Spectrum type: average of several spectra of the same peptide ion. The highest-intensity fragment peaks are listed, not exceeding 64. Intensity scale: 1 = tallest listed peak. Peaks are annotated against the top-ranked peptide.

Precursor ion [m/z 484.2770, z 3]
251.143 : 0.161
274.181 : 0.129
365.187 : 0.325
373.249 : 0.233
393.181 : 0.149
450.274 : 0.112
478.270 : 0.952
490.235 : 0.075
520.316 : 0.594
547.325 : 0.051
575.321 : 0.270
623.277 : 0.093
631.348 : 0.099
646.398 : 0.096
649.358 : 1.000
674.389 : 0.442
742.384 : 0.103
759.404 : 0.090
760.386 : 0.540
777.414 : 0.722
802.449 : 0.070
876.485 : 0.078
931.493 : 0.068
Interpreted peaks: 649.358 = y5 | 478.270 = b4 | 777.414 = y6 | 520.316 = y4 | 760.386 = y6-NH3 | 674.389 = b6 | 365.187 = b3 | 575.321 = b5 | 373.249 = y3 | 251.143 = b2 | 274.181 = y2 | 450.274 = a4 | 631.348 = y5-H2O | 646.398 = a6 | 759.404 = y6-H2O | 876.485 = y7 | 802.449 = b7 | 931.493 = b8 | 547.325 = a5
Ranking:
- IHNLPVQEFVVR: 0.99
PTMs: none
Chemical formula: C67H107N19O17
Theoretical neutral mass: 1449.8092 Da
Intensity explained: 93%
Bonds covered: 9 of 11
Residues the ladder does not order: I1-H2, V11-R12

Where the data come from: The sample originates from Zea mays. Note that fragmentation was by CID.